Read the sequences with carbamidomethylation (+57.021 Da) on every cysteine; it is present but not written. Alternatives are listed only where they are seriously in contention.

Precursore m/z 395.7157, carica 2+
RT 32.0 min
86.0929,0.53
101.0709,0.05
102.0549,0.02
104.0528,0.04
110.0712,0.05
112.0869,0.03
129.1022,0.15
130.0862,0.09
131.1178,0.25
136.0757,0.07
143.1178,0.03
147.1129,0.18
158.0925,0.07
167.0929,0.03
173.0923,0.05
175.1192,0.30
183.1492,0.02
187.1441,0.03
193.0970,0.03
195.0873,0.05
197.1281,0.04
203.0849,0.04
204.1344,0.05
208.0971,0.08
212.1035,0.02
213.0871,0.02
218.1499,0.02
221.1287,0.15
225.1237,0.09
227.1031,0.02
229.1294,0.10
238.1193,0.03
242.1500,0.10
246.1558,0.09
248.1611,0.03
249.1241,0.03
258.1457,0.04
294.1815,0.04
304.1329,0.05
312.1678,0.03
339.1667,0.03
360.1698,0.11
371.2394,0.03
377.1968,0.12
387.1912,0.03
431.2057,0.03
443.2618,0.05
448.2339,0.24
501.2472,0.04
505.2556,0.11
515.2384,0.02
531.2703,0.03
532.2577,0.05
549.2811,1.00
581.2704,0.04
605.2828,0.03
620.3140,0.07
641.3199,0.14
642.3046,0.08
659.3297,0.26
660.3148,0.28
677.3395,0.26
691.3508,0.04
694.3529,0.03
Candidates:
* LQTAMAR (confidence 99%)
Modifications: none
Molecular formula: C32H59N11O10S
Backbone bonds with an ion: 6 of 6
Assigned peaks:
imm Q	101.0709
imm M	104.0528
imm R-NH3	112.0869
y1-NH3	158.0925
TA internal	173.0923
y1	175.1192
AM internal	203.0849
b2-NH3	225.1237
y2-NH3	229.1294
b2	242.1500
y2	246.1558
TAM internal	304.1329
y3-NH3	360.1698
y3	377.1968
y4-NH3	431.2057
y4	448.2339
y5-H2O	531.2703
y5-NH3	532.2577
y5	549.2811
y6-H2O	659.3297
y6-NH3	660.3148
y6	677.3395

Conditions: Recorded for this sample: organism: Cuerna striata; material: spermatostyles (pooled from several males); extract: SDS-PAGE gel slice, in-gel tryptic digest; fraction: gel slice 2. The protease here was trypsin. Spectra from Orbitrap Fusion Lumos.